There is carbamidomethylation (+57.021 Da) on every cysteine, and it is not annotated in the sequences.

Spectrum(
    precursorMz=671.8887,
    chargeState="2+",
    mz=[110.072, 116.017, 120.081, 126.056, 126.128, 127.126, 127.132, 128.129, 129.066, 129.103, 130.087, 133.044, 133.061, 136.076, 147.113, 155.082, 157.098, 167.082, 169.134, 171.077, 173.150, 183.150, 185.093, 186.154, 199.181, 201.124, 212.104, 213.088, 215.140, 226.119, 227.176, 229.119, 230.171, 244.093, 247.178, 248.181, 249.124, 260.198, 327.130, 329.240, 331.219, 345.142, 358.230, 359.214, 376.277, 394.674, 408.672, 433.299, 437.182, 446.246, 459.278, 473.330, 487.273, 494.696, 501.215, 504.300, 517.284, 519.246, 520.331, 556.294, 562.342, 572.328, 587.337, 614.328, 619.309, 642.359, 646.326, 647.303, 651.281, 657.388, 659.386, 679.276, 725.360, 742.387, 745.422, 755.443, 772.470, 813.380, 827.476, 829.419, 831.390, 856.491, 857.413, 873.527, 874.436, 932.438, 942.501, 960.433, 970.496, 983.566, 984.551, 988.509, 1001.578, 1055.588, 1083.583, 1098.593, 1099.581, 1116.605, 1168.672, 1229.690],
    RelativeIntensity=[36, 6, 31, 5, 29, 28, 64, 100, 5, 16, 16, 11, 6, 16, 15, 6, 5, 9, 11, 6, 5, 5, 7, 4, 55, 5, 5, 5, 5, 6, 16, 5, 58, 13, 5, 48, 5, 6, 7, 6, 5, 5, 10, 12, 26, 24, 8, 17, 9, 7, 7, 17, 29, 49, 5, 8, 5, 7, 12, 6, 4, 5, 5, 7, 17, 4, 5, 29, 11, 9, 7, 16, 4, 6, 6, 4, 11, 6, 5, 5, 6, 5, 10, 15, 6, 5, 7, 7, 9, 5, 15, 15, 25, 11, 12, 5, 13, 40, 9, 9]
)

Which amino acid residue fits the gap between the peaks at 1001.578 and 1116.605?
The difference is 115.027, which corresponds to asparagine (N) with deamidation, residue mass 115.027.

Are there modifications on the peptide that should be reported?
Yes. On the peptide: deamidation on N3.

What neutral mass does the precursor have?
1341.763 Da, where the mass equals 2 times (m/z − 1.00728).

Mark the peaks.
199.181 a2, 1116.605 y9, 1001.578 y8, 227.176 b2, 129.103 y1-18, 130.087 y1-17, 147.113 y1, 984.551 y8-17, 1099.581 y9-17, 1083.583 b9, 1055.588 a9, 772.470 y6, 1229.690 y10, 659.386 y5, 327.130 N(+0.98)QT-18 internal, 260.198 y2, 983.566 y8-18, 856.491 y7-17, 345.142 N(+0.98)QT internal, 1098.593 y9-18, 755.443 y6-17, 642.359 y5-17

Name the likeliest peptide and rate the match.
LLN(+0.98)QTLRENLK
ID confidence: 99%